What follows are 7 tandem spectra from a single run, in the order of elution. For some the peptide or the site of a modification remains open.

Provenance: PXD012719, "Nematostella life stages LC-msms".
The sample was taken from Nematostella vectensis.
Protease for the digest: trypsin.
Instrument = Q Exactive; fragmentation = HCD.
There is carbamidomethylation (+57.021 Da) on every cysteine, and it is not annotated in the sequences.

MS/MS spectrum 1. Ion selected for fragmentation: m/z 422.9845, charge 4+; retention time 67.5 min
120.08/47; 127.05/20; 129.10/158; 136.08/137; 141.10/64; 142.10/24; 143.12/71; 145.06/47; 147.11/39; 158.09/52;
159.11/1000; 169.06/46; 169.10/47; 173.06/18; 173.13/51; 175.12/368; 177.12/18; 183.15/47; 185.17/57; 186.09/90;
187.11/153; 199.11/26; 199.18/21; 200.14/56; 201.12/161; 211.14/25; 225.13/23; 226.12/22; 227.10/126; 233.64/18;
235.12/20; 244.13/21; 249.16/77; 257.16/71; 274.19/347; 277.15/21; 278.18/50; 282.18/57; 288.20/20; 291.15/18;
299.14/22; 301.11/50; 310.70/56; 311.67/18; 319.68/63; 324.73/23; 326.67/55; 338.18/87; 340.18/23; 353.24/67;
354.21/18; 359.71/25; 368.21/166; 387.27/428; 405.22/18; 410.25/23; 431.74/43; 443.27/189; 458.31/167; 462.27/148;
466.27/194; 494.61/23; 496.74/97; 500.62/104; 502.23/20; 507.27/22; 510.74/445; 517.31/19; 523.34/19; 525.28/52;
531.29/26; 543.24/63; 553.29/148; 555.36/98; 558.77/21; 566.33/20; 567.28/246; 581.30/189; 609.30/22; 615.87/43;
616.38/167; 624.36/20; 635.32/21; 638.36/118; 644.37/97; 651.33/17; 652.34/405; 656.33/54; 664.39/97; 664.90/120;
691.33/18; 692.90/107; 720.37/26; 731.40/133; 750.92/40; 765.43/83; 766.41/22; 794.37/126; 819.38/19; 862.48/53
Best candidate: GQDLKDHPEIPALVR picked at isotope +1 - confident
Intensity explained: 29% | Backbone bonds with an ion: 9 of 14
Peak assignments:
158.09,a2
169.06,b2-NH3
175.12,y1
186.09,b2
257.16,y2-NH3
274.19,y2
278.18,y5++
301.11,b3
340.18,int(PEI)
387.27,y3
458.31,y4
510.74,b9++
555.36,y5
558.77,b10-NH3++
567.28,b10++
651.33,b12++
794.37,b7

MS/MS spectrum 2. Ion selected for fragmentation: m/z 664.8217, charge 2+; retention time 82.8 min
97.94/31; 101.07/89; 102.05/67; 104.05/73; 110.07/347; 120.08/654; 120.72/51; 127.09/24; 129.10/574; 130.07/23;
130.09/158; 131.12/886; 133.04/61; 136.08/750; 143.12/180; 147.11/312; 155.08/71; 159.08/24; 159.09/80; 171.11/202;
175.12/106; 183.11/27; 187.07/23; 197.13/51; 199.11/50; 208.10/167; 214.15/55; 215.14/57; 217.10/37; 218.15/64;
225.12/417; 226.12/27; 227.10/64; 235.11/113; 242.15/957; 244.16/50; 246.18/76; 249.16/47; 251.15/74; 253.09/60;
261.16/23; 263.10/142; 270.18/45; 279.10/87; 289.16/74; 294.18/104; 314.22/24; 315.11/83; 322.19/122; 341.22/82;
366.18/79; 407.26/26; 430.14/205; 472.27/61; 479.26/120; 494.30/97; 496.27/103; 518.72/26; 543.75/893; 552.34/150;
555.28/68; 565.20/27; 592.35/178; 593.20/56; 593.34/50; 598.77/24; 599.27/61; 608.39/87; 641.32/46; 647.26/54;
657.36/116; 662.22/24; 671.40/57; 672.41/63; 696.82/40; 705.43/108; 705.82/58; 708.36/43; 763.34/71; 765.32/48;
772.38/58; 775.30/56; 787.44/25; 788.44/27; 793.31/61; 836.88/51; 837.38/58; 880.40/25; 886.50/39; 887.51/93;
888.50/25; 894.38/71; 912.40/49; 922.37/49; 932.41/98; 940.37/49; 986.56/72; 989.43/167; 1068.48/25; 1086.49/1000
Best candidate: LQPGCDYSLFK picked at isotope +1 - confident
Intensity explained: 54% | Backbone bonds with an ion: 8 of 10
Peak assignments:
101.07,imm Q
120.08,imm F
127.09,int(PG-CO)
129.10,y1-H2O
130.09,y1-NH3
133.04,imm C(cam)
136.08,imm Y
147.11,y1
155.08,int(PG)
214.15,a2
225.12,b2-NH3
242.15,b2
279.10,int(DY)
294.18,y2
315.11,int(PGC)
407.26,y3
430.14,int(PGCD)
494.30,y4
543.75,y9++
598.77,y10-H2O++
599.27,y10-NH3++
657.36,y5
932.41,y7
989.43,y8
1068.48,y9-H2O
1086.49,y9

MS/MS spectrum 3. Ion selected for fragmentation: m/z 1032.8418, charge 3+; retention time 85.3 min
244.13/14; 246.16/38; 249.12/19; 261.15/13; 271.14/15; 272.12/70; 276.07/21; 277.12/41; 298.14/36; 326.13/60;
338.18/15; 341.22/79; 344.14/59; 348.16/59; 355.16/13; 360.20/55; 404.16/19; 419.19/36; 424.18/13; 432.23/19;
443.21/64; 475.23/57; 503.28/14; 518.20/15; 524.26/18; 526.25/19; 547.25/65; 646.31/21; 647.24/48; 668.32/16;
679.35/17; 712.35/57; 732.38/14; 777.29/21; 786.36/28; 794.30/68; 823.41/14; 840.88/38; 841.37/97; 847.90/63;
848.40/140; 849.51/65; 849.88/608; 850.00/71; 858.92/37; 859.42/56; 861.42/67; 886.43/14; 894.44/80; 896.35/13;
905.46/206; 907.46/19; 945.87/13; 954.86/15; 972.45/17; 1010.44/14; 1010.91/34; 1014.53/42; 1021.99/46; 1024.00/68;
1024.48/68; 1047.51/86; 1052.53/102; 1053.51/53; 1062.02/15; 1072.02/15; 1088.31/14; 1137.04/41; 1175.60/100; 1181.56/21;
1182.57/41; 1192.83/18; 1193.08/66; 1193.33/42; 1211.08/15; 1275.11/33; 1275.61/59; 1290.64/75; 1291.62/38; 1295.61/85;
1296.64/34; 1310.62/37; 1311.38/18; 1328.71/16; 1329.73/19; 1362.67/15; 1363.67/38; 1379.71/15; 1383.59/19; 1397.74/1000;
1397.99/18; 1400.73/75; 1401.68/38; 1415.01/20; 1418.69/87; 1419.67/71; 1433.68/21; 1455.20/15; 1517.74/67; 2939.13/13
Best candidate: SVSTTAYIMVVTGEHSPHKEQSEQFFR picked at isotope +1 - possible
Peak assignments:
355.16,y5-NH3++
668.32,y10++
823.41,b8
972.45,y16++
1021.99,y17++
1053.51,b10
1137.04,y19++
1181.56,y9-NH3
1182.57,y9-NH3 13C
1275.11,y21++
1275.61,y21++ 13C
1310.62,y22++
1455.20,y25++

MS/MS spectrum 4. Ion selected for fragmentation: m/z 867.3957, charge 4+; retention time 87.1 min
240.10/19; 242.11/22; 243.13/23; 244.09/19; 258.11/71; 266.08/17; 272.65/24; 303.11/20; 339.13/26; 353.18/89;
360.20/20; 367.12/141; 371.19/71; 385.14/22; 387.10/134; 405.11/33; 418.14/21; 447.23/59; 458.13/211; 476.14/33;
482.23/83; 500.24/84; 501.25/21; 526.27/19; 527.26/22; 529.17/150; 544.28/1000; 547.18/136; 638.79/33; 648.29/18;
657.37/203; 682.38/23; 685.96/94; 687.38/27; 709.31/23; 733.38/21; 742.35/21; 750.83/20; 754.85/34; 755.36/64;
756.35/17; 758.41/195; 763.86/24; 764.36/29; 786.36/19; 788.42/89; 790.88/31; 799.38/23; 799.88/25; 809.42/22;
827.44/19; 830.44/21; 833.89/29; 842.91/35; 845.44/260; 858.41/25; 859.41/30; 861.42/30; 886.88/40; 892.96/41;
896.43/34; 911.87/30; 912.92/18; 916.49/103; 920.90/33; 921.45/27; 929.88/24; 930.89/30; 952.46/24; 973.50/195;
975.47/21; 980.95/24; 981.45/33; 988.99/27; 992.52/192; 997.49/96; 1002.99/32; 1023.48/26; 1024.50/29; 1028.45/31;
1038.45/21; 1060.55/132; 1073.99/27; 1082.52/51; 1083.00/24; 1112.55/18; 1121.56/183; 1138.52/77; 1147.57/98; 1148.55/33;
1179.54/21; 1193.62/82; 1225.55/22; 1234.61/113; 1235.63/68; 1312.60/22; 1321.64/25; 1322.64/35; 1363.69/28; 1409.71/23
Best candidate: EDCAAPLGMTDHSIADSSITASSSSGASTLPSQGR picked at isotope +2 - probable
Intensity explained: 54% | Backbone bonds with an ion: 16 of 34
Peak assignments:
272.65,y5++
303.11,int(CAA)
360.20,y3
371.19,y7-NH3++
387.10,b3-H2O
405.11,b3
418.14,int(DCAA)
447.23,y4
458.13,b4-H2O
476.14,b4
526.27,y5-H2O
527.26,y5-NH3
529.17,b5-H2O
544.28,y5
547.18,b5
657.37,y6
758.41,y7
827.44,y8-H2O
845.44,y8
916.49,y9
929.88,b18++
973.50,y10
975.47,y21-NH3++
1060.55,y11
1147.57,y12
1234.61,y13
1321.64,y14
1322.64,y14 13C

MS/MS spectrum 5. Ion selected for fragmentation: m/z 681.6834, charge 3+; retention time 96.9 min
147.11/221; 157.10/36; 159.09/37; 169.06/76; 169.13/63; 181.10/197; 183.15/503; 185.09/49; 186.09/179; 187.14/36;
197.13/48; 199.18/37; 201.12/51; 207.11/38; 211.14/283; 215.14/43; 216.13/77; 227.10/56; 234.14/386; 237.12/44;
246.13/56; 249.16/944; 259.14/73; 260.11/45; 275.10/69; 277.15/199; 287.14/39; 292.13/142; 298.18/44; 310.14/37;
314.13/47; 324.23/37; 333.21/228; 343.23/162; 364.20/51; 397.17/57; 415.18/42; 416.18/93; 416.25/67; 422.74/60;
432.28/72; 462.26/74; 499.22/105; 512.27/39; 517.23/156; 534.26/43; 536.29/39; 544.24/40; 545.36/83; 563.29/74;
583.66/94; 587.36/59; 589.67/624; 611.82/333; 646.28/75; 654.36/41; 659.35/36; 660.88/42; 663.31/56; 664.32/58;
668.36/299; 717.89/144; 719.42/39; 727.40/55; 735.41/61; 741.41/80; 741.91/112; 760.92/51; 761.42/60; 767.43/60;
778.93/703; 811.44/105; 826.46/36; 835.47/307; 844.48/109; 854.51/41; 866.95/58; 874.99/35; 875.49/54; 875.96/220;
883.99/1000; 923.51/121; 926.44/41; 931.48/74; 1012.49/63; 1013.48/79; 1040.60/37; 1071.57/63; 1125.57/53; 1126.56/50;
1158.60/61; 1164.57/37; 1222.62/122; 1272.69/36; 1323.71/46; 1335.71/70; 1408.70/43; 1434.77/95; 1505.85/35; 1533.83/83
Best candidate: YQETAEYFRPGLPFPVK picked at isotope +1 - probable
Intensity explained: 11% | Backbone bonds with an ion: 8 of 16
Peak assignments:
147.11,y1
275.10,b2-NH3
292.13,b2
343.23,y3
587.36,y5
660.88,y11++
760.92,y13++
761.42,y13++ 13C
811.44,y14++
854.51,y8
866.95,y15-H2O++
875.96,y15++
931.48,y16-NH3++

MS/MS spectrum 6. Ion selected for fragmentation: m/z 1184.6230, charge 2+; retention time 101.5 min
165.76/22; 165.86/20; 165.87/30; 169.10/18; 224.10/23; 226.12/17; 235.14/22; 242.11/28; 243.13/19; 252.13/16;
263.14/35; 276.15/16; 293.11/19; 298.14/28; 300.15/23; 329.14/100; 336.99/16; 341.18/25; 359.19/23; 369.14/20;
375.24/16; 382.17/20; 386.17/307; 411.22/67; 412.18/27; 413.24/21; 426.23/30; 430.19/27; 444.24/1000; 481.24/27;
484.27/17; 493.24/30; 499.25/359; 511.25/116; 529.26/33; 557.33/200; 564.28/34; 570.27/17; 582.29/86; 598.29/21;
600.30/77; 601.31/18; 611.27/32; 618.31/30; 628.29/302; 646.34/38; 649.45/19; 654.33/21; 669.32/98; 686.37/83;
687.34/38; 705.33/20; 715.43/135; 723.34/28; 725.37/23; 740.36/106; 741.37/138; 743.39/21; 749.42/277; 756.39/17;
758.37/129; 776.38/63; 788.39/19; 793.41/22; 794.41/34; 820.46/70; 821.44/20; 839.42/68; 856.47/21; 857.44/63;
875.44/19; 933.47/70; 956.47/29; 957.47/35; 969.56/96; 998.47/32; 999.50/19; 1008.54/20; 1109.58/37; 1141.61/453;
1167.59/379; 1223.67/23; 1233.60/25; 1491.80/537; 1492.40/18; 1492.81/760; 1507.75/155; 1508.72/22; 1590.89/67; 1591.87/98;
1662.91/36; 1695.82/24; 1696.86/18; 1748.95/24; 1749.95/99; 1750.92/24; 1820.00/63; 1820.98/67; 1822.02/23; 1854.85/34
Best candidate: STASTVASAVPTALTSTAPQLTYK picked at isotope +2 - probable
Intensity explained: 32% | Backbone bonds with an ion: 10 of 23
Peak assignments:
242.11,b3-H2O
329.14,b4-H2O
359.19,int(ASTV)
411.22,y3
430.19,b5-H2O
529.26,b6-H2O
600.30,b7-H2O
618.31,b7
687.34,b8-H2O
705.33,b8
749.42,y6
758.37,b9-H2O
776.38,b9
820.46,y7
857.44,b10-H2O
875.44,b10
1008.54,y9
1109.58,y10
1491.80,y14
1492.81,y14 13C
1590.89,y15
1696.86,b19-H2O
1748.95,y17
1749.95,y17 13C
1820.00,y18

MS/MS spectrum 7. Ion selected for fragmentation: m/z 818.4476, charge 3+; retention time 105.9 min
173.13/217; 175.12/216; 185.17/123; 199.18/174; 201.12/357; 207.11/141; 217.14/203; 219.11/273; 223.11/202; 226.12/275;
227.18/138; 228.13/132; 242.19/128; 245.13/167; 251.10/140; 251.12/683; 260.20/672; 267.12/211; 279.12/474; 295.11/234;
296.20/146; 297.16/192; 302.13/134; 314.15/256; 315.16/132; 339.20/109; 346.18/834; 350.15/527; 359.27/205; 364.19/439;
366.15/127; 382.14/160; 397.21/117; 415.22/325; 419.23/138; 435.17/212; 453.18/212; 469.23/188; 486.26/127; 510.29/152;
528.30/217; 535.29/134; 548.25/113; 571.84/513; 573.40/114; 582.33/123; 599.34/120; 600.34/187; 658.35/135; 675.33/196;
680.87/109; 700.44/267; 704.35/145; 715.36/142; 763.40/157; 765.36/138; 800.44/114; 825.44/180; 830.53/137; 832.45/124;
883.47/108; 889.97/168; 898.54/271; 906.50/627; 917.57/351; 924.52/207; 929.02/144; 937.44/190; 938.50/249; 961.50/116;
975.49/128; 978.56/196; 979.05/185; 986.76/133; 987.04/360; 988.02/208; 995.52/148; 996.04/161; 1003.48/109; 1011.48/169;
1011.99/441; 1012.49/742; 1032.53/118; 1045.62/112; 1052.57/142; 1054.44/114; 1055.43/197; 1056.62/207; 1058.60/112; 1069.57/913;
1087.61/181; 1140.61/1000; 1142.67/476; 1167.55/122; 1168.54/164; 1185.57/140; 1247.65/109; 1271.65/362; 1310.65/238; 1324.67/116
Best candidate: MFAFVDKDKDLPQSSAVSLILK picked at isotope +1 - probable
Intensity explained: 22% | Backbone bonds with an ion: 10 of 21
Peak assignments:
242.19,y2-H2O
251.12,a2
260.20,y2
279.12,b2
339.20,int(LPQ)
350.15,b3
571.84,y11++
573.40,y5
704.35,b12++
830.53,y8
917.57,y9
929.02,y17++
978.56,y18++
1045.62,y10
1087.61,y20++
1142.67,y11
1310.65,b11